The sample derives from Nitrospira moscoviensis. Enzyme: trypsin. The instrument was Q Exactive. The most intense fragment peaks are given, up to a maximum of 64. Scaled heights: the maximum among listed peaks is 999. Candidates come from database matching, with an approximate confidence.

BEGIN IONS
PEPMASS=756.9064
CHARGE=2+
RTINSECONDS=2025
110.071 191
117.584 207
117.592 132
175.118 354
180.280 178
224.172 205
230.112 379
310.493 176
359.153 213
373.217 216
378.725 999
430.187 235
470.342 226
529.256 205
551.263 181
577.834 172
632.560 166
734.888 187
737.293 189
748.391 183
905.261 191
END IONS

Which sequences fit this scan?
TQEAVIDAVGRPTR
Probability: 0.99
Close rivals: nothing close

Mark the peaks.
378.725: y7++, 230.112: b2, 175.118: y1, 430.187: b4, 373.217: y3, 359.153: b3, 529.256: b5, 748.391: p-NH3++, 577.834: y11++

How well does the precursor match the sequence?
Since the calculated m/z is 756.9101, the error works out to -4.9 ppm.